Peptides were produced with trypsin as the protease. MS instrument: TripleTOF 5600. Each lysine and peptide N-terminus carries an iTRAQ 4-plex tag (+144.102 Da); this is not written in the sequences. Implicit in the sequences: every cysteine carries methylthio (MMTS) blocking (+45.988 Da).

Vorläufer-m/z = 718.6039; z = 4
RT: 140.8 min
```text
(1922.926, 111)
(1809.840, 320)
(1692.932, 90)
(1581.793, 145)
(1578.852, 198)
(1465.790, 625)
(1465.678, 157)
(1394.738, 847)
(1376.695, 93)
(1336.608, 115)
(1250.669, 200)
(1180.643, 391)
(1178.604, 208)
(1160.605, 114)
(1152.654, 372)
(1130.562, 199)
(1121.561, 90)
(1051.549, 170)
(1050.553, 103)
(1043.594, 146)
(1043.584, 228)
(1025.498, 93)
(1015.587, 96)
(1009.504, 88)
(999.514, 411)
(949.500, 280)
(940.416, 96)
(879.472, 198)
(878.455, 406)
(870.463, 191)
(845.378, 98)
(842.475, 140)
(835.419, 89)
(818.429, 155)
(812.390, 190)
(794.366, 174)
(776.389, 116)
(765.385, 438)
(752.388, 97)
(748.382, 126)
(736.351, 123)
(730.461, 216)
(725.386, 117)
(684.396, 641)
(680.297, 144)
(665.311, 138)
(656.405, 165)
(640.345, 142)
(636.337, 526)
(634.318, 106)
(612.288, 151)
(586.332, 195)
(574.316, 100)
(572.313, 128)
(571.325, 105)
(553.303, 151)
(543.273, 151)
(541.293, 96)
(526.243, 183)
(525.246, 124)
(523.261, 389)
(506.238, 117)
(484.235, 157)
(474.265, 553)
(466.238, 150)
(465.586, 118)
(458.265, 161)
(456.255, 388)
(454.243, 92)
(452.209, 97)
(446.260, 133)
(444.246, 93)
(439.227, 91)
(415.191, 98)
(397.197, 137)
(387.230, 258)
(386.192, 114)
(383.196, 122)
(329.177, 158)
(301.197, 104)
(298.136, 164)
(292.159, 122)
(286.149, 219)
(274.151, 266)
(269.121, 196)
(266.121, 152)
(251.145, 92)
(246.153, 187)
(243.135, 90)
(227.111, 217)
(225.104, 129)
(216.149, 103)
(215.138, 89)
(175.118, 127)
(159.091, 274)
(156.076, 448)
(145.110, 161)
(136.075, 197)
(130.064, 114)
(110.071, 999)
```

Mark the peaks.
y1 +H at 156.076, y2 +A at 227.111, y4 +WA at 484.235, y5 +Q at 612.288, y6 +I at 725.386, y7 +S at 812.390, b1 +E at 274.151, b2 +L at 387.230, b3 +S at 474.265, b4 +P at 571.325, b5 +L at 684.396, b6 +W at 870.463, b7 +E at 999.514, b8 +M at 1130.562, b9²⁺ +H at 634.318, b14 at 1809.840, b15 +I at 1922.926, y5-NH3²⁺ at 298.136, y8-H2O²⁺ at 466.238, y9-NH3²⁺ at 523.261, y14-NH3²⁺ at 794.366, b3-H2O at 456.255, b4-H2O at 553.303, b18-H2O²⁺ at 1121.561, a1 at 246.153, a5 at 656.405, internal-SIQ at 329.177, imm H at 110.071, imm W at 159.091, cleaved tag at 145.110

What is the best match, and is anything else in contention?
* ELSPLWEMHQEGIDIHSIQWAAH 0.99

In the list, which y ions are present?
y1, y2, y4, y5, y6 and y7.

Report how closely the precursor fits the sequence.
Error in ppm: -2.3 (calculated m/z 718.6056).